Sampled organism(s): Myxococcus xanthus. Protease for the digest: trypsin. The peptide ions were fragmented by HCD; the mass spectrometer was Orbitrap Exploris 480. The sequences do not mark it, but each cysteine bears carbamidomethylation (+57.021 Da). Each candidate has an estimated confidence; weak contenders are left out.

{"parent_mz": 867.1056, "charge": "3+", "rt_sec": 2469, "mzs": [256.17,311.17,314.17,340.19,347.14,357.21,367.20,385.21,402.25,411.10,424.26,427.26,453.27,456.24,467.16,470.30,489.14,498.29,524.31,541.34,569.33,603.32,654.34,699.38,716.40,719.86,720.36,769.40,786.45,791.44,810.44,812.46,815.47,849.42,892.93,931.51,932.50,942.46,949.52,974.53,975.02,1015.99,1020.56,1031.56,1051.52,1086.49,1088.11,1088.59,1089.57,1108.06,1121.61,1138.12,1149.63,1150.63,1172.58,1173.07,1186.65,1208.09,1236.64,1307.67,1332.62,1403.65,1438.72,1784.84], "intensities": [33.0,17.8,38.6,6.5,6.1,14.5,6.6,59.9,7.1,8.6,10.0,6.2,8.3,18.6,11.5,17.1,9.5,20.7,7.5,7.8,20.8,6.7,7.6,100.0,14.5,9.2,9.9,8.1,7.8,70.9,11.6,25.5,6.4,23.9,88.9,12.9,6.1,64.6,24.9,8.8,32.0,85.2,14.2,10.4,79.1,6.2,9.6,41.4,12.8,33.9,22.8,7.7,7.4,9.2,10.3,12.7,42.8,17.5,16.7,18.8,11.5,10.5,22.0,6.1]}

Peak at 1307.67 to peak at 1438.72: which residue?
Taking the difference yields 131.05, in agreement with methionine (M), residue mass 131.04.

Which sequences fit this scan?
ALAELAFVSCVMADTAHLPAEQVR
Estimated probability: 0.99

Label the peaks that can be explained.
ion	m/z
b3	256.17
internal-LAE	314.17
internal-VSC	347.14
a4	357.21
b4-H2O	367.20
b4	385.21
y3	402.25
internal-LAEL	427.26
a5	470.30
b5	498.29
a6	541.34
b6	569.33
y12++	654.34
y6	699.38
b7	716.40
y13++	719.86
y13++ isotope	720.36
y14++	769.40
y7	812.46
b8	815.47
y15++	849.42
y16++	892.93
y8-H2O	931.51
y8-NH3	932.50
y17++	942.46
y8	949.52
y18++	1015.99
y9	1020.56
y19++	1051.52
y20++	1108.06
y10	1121.61
y21++	1172.58
y22++	1208.09
y11	1236.64
y12	1307.67
y13	1438.72
y16	1784.84

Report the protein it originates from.
Uncharacterized protein (HNV28_04760, A0A7Y4IE85), residues 45 to 68.